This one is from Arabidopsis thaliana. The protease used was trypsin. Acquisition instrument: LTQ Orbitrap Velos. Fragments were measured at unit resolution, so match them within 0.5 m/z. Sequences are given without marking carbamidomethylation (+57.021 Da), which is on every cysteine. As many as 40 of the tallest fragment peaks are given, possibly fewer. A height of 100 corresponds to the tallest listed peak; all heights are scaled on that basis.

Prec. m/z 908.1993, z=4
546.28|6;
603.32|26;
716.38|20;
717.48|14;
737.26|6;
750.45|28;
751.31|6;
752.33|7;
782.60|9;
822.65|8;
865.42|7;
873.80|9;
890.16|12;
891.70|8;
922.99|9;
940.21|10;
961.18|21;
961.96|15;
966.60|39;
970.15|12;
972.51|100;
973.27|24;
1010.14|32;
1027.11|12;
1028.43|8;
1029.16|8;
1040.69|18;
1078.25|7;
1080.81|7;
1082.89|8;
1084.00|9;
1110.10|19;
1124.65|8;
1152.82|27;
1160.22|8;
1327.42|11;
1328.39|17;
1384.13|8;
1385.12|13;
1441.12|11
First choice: VLWIGFPPTATQCNDEQ[Deamidated]ILHNAM[Oxidation]ILFGEIER
Match confidence: 25%
Alternative assignments: VLWIGFPPTATQCNDEQILHN[Deamidated]AM[Oxidation]ILFGEIER (20%); VLWIGFPPTATQCN[Deamidated]DEQILHNAM[Oxidation]ILFGEIER (20%); VLWIGFPPTATQ[Deamidated]CNDEQILHNAM[Oxidation]ILFGEIER (15%)
The doubt is over which residue is modified.
Peak identities under the best match: [(546.28, "y(4)"), (603.32, "y(5)"), (716.38, "b(6)"), (750.45, "y(6)"), (751.31, "y(6) M+1"), (873.80, "y(22)(3+)"), (972.51, "y(25)(3+)"), (1078.25, "y(28)(3+)"), (1084.00, "b(19)-H2O(2+)"), (1160.22, "y(19)(2+)"), (1384.13, "b(24)(2+)"), (1441.12, "b(25)(2+)")]